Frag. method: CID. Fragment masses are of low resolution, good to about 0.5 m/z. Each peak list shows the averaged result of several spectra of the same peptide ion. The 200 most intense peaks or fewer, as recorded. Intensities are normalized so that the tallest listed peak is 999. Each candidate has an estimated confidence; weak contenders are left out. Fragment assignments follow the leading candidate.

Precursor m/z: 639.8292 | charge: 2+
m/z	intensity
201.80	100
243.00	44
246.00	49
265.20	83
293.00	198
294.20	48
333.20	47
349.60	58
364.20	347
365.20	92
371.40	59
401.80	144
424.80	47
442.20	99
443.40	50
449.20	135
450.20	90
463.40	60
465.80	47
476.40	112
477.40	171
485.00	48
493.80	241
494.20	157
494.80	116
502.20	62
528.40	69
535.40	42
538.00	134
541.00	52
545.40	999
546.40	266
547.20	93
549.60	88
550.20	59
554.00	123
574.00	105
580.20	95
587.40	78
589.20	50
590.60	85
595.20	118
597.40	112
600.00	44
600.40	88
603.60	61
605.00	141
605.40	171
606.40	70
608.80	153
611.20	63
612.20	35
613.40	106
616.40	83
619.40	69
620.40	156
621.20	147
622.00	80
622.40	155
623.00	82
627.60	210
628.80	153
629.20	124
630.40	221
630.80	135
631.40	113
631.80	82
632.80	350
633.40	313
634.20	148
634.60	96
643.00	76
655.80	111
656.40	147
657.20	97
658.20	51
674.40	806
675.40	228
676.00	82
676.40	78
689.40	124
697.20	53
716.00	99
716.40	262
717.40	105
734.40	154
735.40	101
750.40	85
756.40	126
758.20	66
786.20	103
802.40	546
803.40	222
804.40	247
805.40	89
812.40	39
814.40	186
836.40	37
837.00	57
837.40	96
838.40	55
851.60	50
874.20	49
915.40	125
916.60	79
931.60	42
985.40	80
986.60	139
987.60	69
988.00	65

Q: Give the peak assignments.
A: 545.40 y5; 674.40 y6; 802.40 y7; 401.80 y7^2; 986.60 y9; 493.80 y9^2; 364.20 b3; 477.40 b4; 605.40 b5; 734.40 b6; 528.40 y5-NH3; 656.40 y6-H2O; 587.40 b5-H2O; 716.40 b6-H2O; 265.20 a2; 630.80 p-H2O^2; 365.20 b3 13C; 546.40 y5 13C; 606.40 b5 13C; 675.40 y6 13C; 803.40 y7 13C; 987.60 y9 13C

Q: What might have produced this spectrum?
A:
* YEALKEPMAAR	very strong

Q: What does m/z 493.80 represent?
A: What appears at m/z 493.80 is y9^2, namely the last 9 residues (ALKEPMAAR), charge 2+.

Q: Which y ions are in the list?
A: y5, y6, y7 and y9.

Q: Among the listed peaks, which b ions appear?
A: b3, b4, b5 and b6.